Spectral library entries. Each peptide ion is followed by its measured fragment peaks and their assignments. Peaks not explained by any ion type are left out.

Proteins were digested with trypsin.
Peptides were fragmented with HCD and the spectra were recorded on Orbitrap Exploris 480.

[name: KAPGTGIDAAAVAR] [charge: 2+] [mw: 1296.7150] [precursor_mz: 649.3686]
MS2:
    x:101.108 height:2 assignment:a1
    x:155.083 height:5 assignment:internal PG
    x:175.121 height:3 assignment:y1
    x:182.130 height:2 assignment:b2-H2O
    x:200.141 height:4 assignment:b2
    x:238.119 height:1 assignment:internal PGT-H2O
    x:246.159 height:1 assignment:y2
    x:256.131 height:4 assignment:internal PGT
    x:313.154 height:4 assignment:internal PGTG
    x:416.264 height:2 assignment:y4
    x:426.239 height:4 assignment:internal PGTGI
    x:487.303 height:4 assignment:y5
    x:492.270 height:1 assignment:y11-H2O(2+)
    x:540.797 height:18 assignment:y12-H2O(2+)
    x:549.802 height:100 assignment:y12(2+)
    x:558.339 height:11 assignment:y6
    x:585.318 height:13 assignment:y13(2+)
    x:640.356 height:4 assignment:precursor-H2O(2+)
    x:673.366 height:18 assignment:y7
    x:786.448 height:5 assignment:y8
    x:843.477 height:14 assignment:y9
    x:944.525 height:7 assignment:y10
    x:1001.543 height:15 assignment:y11
    x:1098.596 height:31 assignment:y12
    x:1169.644 height:7 assignment:y13
//
ID confidence: almost certain